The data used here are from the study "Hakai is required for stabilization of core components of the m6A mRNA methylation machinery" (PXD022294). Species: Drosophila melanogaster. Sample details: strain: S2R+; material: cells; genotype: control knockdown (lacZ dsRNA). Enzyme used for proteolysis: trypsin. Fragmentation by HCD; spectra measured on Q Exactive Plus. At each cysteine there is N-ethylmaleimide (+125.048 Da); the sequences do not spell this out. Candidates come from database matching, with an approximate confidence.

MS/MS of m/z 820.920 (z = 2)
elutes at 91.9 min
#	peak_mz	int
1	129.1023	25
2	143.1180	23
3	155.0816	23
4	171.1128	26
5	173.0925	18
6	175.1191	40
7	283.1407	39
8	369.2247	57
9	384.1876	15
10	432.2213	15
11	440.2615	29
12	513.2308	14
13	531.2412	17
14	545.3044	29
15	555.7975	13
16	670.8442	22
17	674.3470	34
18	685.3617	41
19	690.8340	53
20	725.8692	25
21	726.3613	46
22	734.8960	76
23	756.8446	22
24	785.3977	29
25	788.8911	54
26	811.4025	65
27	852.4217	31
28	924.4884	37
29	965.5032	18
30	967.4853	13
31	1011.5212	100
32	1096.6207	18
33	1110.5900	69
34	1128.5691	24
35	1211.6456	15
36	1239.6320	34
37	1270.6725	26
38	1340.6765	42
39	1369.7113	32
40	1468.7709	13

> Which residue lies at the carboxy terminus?
R, that is, arginine.

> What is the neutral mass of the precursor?
(m/z − 1.00728) × 2 = 1639.825 Da.

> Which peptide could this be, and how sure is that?
1. ATQTEVSLHELQER (confidence 0.90)

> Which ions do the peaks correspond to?
m/z 175.1191: y1
m/z 432.2213: y3
m/z 545.3044: y4
m/z 674.3470: y5
m/z 811.4025: y6
m/z 924.4884: y7
m/z 1011.5212: y8
m/z 1110.5900: y9
m/z 555.7975: y9^2
m/z 1239.6320: y10
m/z 1340.6765: y11
m/z 670.8442: y11^2
m/z 785.3977: y13^2
m/z 173.0925: b2
m/z 531.2412: b5
m/z 967.4853: b9
m/z 725.8692: y12-H2O^2
m/z 726.3613: y12-NH3^2
m/z 155.0816: b2-H2O
m/z 283.1407: b3-H2O
m/z 384.1876: b4-H2O
m/z 513.2308: b5-H2O

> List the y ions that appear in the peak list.
y1, y3, y4, y5, y6, y7, y8, y9, y10, y11 and y13.

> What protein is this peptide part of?
non-specific serine/threonine protein kinase (Tlk, B7Z126), residues 784 to 797; the same sequence is also encoded elsewhere (other genes: 3).

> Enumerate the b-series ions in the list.
b2, b5 and b9.

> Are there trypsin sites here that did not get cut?
Missed sites: 0.